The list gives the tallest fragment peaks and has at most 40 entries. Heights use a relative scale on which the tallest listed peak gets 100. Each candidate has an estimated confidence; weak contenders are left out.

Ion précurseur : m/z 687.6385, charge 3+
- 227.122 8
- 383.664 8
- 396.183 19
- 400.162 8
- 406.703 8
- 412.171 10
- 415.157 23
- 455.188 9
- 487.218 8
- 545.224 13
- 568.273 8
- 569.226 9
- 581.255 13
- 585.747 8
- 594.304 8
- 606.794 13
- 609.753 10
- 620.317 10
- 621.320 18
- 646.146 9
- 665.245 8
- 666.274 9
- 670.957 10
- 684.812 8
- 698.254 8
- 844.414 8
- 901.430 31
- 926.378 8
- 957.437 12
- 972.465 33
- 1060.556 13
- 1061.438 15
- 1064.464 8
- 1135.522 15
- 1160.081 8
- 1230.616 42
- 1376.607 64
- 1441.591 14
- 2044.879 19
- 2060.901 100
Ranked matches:
1) RDC(+57.02)HEEVYAGSHQYPGR (90%)
Formula: C86H125N29O29S; Precursor mass error: +0.9 ppm; Explained intensity: 38%; Cleavages seen: 6 of 16; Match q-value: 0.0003; Organism: Mus musculus
Annotated peaks:
620.317: y5
844.414: y7
901.430: y8
972.465: y9
1135.522: y10
568.273: y10 2+
569.226: b4
926.378: b7
545.224: b8 2+
1441.591: b12
2060.901: p

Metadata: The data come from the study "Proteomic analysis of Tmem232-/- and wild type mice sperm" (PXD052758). Origin (species): Mus musculus. Sample conditions: material: sperm from caudal epididymis; time: 8 weeks old; multiplexed genotypes: Tmem232 knockout and wild type. Cleavage enzyme: trypsin. Tandem mass spectra were obtained on timsTOF Pro. Where isotope peaks gave a fragment's charge, it was converted to its singly charged m/z.